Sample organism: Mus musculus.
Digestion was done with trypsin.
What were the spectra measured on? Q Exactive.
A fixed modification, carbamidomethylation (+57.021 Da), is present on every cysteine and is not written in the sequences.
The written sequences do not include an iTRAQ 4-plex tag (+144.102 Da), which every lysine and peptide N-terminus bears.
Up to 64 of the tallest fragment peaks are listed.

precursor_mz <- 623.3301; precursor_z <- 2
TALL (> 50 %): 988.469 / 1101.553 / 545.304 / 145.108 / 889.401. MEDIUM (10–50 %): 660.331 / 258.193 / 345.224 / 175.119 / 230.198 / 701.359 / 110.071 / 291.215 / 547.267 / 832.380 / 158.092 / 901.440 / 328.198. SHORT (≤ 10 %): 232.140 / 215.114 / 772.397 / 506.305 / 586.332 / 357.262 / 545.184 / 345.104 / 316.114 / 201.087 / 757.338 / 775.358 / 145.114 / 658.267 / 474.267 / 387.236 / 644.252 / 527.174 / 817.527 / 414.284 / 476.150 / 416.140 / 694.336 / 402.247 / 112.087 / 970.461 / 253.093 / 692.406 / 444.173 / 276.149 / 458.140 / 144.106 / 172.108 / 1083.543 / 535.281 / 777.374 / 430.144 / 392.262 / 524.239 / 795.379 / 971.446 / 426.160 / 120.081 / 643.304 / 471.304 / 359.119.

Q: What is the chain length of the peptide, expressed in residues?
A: 11 residues in total.

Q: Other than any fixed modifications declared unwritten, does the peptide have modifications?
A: No, there is none to report.

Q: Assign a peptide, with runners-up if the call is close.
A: IVGGDDAELGR (0.99)

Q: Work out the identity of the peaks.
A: y10 = 988.469, y5 = 545.304, tag ion = 145.108, y9 = 889.401, y6 = 660.331, b1 = 258.193, y3 = 345.224, y1 = 175.119, a1 = 230.198, b6 = 701.359, y8 = 832.380, y1-NH3 = 158.092, b8 = 901.440, y3-NH3 = 328.198, y2 = 232.140, y2-NH3 = 215.114, b7 = 772.397, b5 = 586.332, b2 = 357.262, int GGDD = 345.104, int DAE = 316.114, int AE = 201.087, y7 = 775.358, y4 = 474.267, b3 = 414.284, imm. R-NH3 = 112.087, y10-H2O = 970.461, y10-NH3 = 971.446, y6-NH3 = 643.304, b4 = 471.304, int GDDA = 359.119

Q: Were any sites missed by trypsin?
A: Zero.

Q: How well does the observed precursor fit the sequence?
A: With a calculated m/z of 623.3314, the error comes to -2.1 ppm.

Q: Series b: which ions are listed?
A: b1, b2, b3, b4, b5, b6, b7 and b8.

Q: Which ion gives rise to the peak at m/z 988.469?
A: mz=988.469; ion=y10; description=the last 10 residues (VGGDDAELGR), charge 1+